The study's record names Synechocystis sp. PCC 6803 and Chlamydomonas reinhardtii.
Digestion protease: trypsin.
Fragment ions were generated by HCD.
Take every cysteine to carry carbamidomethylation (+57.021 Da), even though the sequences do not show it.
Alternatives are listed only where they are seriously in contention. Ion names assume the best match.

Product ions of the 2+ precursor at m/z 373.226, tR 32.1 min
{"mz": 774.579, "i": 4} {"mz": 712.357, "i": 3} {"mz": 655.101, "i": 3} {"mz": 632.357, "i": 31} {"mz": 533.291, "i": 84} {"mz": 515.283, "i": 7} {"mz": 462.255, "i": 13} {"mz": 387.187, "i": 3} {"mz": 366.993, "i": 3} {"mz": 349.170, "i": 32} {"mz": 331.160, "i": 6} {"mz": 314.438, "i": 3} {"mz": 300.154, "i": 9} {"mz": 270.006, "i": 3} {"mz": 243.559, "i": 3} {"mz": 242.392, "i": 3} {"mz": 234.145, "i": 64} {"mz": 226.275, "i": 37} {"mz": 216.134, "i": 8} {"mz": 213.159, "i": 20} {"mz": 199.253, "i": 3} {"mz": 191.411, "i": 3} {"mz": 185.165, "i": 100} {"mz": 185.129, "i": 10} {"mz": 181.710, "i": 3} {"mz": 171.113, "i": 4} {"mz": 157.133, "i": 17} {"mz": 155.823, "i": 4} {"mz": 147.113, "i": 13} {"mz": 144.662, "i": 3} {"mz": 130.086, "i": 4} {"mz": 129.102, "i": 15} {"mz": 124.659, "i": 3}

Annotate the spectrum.
129.102 y1-18 | 130.086 y1-17 | 147.113 y1 | 157.133 int. AI-28 | 171.113 int. VA | 185.129 int. AI | 185.165 a2 | 213.159 b2 | 216.134 y2-18 | 234.145 y2 | 300.154 int. AID | 331.160 y3-18 | 349.170 y3 | 387.187 int. AIDS | 462.255 y4 | 515.283 y5-18 | 533.291 y5 | 632.357 y6

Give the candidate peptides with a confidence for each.
* LVAIDSK [99%]

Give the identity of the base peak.
It is a2 at m/z 185.165: the first 2 residues (LV), charge 1+, minus CO.

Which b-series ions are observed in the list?
b2.